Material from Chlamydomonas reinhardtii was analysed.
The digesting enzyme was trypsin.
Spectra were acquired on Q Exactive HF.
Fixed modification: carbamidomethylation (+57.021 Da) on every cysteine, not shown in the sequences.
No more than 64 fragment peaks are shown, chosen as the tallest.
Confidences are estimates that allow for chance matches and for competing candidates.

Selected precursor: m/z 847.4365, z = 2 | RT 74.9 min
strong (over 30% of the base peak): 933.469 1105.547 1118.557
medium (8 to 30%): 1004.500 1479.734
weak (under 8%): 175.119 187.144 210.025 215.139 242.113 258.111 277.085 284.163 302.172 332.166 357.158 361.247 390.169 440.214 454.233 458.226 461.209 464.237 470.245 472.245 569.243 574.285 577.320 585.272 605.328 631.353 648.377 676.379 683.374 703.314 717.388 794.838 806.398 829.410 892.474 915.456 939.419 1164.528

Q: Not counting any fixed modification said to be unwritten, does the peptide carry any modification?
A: No, there is none to report.

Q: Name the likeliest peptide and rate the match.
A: TISSTVTAPCVLDTTK
Confidence in the match: secure, 99%

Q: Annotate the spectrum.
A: 187.144 [a2] | 215.139 [b2] | 284.163 [b3-18] | 302.172 [b3] | 357.158 [int. PCV] | 458.226 [y8-18(2+)] | 464.237 [y4] | 470.245 [int. PCVL] | 472.245 [b5-18] | 577.320 [y5] | 585.272 [int. PCVLD] | 676.379 [y6] | 915.456 [y8-18] | 933.469 [y8] | 1004.500 [y9] | 1105.547 [y10] | 1479.734 [y14]